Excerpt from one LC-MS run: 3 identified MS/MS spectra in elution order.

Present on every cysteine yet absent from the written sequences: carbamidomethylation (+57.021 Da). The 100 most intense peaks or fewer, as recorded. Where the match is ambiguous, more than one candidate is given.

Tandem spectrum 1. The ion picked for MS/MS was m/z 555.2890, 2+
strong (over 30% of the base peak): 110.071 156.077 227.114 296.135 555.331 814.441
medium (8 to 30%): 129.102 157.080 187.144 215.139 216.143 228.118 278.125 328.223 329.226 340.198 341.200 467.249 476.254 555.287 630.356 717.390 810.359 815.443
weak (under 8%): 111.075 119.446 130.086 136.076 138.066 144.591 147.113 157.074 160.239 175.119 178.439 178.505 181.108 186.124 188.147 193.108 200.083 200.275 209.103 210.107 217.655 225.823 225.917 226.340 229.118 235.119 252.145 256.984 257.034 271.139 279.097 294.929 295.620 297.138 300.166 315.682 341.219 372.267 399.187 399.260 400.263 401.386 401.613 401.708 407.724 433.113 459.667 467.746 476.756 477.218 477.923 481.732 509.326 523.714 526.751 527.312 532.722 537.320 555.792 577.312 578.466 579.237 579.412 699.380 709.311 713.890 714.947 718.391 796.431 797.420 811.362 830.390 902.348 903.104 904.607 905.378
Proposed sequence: SAHPSPLSASR (good, 85%)
Marked peaks: H immonium at 110.071, H immonium isotope at 111.075, y1 at 175.119, int AH-28 at 181.108, int AH at 209.103, int AH isotope at 210.107, int HP at 235.119, b3-18 at 278.125, b3 at 296.135, b3 isotope at 297.138, y6^2+ at 315.682, y8^2+ at 407.724, y9-18^2+ at 467.249, y9-18^2+ isotope at 467.746, y9^2+ at 476.254, y9^2+ isotope at 476.756, precursor^2+ at 555.287, precursor^2+ isotope at 555.792, y6 at 630.356, y7-18 at 699.380, y7 at 717.390, y7 isotope at 718.391, y8-18 at 796.431, y8-17 at 797.420, y8 at 814.441, y8 isotope at 815.443

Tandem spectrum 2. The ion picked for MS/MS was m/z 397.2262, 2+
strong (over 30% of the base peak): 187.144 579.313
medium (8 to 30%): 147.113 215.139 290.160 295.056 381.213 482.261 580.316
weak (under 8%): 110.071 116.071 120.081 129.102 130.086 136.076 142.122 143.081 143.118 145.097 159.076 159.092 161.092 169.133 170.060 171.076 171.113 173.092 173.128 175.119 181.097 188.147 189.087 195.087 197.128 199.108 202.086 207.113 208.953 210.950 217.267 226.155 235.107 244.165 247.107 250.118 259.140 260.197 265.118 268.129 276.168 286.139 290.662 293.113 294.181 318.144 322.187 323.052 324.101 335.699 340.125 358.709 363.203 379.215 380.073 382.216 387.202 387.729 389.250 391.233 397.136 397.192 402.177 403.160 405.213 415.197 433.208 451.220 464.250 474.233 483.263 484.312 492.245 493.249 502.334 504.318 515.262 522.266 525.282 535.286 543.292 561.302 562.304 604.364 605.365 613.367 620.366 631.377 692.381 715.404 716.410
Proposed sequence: TLPTSFK (good, 90%)
Marked peaks: F immonium at 120.081, y1-18 at 129.102, y1-17 at 130.086, y1 at 147.113, int TS-28 at 161.092, int TS-18 at 171.076, int PT-28 at 171.113, int PT-18 at 181.097, a2 at 187.144, a2 isotope at 188.147, int TS at 189.087, b2-18 at 197.128, int PT at 199.108, int SF-28 at 207.113, b2 at 215.139, int SF at 235.107, int PTS-18 at 268.129, y2-18 at 276.168, int PTS at 286.139, y5^2+ at 290.160, y5^2+ isotope at 290.662, y2 at 294.181, y3-18 at 363.203, y3 at 381.213, y3 isotope at 382.216, int PTSF at 433.208, y4-18 at 464.250, y4 at 482.261, y4 isotope at 483.263, y5-18 at 561.302, y5-18 isotope at 562.304, y5 at 579.313, y5 isotope at 580.316

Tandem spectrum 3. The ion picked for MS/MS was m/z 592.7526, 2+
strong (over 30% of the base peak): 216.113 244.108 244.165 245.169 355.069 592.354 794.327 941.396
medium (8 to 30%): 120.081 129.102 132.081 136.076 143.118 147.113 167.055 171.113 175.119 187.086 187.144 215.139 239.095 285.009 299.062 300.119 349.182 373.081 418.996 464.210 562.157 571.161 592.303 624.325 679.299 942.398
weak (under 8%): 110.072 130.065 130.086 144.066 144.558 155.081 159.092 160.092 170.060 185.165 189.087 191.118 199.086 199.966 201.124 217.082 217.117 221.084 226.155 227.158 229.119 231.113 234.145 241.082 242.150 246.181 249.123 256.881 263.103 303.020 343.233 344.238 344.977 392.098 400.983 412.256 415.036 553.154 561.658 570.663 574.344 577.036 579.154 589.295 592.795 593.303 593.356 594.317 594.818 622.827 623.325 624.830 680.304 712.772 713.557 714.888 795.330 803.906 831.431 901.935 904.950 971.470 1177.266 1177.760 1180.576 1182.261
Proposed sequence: GWFDSQDSSR (good, 90%)
Marked peaks: F immonium at 120.081, W immonium at 159.092, y1 at 175.119, a2 at 216.113, a2 isotope at 217.117, b2 at 244.108, y3 at 349.182, y4 at 464.210, y6 at 679.299, y6 isotope at 680.304, y7 at 794.327, y7 isotope at 795.330, y8 at 941.396, y8 isotope at 942.398

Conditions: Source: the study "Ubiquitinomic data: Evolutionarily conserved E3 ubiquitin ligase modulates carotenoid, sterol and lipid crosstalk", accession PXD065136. The sample was sourced from Phaffia rhodozyma. The sample: strain: CBS 6938; material: cells; time: 12 h culture; extract: K-ε-GG ubiquitin remnant peptide enrichment. Protease: trypsin. Instrument: Q Exactive HF-X (fragmentation by HCD).